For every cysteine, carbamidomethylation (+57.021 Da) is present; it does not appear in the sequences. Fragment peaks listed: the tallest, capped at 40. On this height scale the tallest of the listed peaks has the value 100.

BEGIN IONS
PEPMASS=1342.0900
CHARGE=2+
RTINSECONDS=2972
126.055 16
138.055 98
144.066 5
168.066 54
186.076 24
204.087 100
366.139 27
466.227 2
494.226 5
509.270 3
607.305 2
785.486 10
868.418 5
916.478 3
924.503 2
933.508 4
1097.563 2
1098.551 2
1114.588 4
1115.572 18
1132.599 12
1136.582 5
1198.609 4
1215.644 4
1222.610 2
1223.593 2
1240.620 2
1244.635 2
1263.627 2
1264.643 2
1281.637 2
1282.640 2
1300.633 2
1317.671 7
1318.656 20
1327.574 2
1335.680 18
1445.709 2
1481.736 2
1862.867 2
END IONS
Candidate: QAPDVLNFTK, glycosylated (about 1550 Da of glycan, composition uncertain), taking the precursor as the M+1 isotope peak 90%
Neutral mass: 2682.165 Da
Peak labels: y4 (509.270); y8 (933.508); y8-NH3 (916.478); b5-NH3 (494.226); b6-NH3 (607.305); b8-NH3 (868.418); HexNAc fragment oxonium (138.055); HexNAc fragment oxonium (144.066); HexNAc-2H2O oxonium (168.066); HexNAc-H2O oxonium (186.076); HexNAc oxonium (204.087); HexHexNAc oxonium (366.139); Y0 (1132.599); Y1 (1335.680); Y1+Fuc (1481.736); Y4 (1862.867)

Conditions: The biological material was derived from Mus musculus. Conditions of this sample: material: prostate; treatment: untreated; time: 8 weeks. enzyme=trypsin. Fragmentation was carried out by HCD, with Q Exactive as the instrument.